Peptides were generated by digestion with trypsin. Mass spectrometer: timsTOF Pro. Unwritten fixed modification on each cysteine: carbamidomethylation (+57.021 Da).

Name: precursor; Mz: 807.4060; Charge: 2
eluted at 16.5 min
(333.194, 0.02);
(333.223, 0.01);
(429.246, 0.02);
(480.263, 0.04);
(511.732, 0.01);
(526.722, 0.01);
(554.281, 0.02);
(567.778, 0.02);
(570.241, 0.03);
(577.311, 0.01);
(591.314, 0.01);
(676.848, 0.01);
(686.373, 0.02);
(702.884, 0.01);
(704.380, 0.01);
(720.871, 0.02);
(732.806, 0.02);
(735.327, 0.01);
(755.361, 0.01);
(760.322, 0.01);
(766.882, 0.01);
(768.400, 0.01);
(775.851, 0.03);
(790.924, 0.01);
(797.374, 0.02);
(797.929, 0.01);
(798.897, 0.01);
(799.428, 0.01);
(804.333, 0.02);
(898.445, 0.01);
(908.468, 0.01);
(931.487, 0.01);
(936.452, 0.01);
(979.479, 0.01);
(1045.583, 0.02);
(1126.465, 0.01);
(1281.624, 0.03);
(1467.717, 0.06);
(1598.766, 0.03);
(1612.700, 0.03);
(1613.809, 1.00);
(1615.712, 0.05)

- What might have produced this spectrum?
  FNGGGHINHSIFWK [99%]

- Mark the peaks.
  333.19 y2+ | 480.26 y3+ | 567.78 b11++ | 570.24 b6+ | 591.31 y9++ | 676.85 y12++ | 797.37 b8+ | 798.90 precursor-NH3++ | 799.43 y6-H2O+ | 931.49 y7+ | 1281.62 b12+ | 1467.72 b13+ | 1613.81 precursor+